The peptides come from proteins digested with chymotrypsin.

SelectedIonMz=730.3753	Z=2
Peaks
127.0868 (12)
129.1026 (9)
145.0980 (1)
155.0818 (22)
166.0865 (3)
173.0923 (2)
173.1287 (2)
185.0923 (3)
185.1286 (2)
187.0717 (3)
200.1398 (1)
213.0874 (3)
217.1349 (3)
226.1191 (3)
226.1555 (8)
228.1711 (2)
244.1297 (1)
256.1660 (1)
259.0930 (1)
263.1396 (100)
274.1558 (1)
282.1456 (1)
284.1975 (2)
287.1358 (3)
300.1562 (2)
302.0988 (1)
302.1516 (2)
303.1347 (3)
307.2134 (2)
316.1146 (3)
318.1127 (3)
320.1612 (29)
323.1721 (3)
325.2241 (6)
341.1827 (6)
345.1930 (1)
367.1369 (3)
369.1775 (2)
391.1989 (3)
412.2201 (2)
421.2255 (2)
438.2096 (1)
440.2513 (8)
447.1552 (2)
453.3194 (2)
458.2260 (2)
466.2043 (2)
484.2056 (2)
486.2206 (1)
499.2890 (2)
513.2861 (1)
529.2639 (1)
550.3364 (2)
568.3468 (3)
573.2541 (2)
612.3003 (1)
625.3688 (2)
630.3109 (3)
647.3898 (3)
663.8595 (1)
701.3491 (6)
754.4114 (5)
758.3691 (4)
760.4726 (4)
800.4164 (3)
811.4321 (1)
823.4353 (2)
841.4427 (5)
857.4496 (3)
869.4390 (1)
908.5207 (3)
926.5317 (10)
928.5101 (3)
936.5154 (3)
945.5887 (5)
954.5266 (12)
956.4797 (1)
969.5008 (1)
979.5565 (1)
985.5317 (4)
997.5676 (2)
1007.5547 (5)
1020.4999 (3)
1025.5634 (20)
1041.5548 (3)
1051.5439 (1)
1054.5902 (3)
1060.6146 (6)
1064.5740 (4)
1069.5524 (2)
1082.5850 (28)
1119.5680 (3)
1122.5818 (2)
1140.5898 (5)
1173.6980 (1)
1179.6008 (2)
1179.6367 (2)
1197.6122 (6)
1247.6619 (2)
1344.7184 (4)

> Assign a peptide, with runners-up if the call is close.
DPKVKDGESLAGPF, 99%

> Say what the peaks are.
- y(2), 263.1396
- y(3), 320.1612
- int GP, 155.0818
- int GP-CO, 127.0868
- int PK, 226.1555
- b(4), 440.2513
- b(3), 341.1827
- b(12), 1197.6122
- int PKV, 325.2241
- b(11), 1140.5898
- a(8), 841.4427
- y(13), 1344.7184
- b(2), 213.0874
- y(11), 1119.5680
- y(10), 1020.4999
- int GE, 187.0717
- a(2), 185.0923
- int AGP, 226.1191
- y(4), 391.1989
- b(5), 568.3468
- y(1), 166.0865
- a(10), 1041.5548
- b(3)-H2O, 323.1721
- b(5)-H2O, 550.3364
- int PKVK, 453.3194
- b(10), 1069.5524
- int PKVKDG, 625.3688
- b(12)-H2O, 1179.6008
- y(3)-H2O, 302.1516
- int LA, 185.1286
- int KV, 228.1711
- b(11)-H2O, 1122.5818
- y(12), 1247.6619
- b(10)-H2O, 1051.5439
- y(13)-H2O^2+, 663.8595
- b(8), 869.4390
- int KD, 244.1297
- int DGE, 302.0988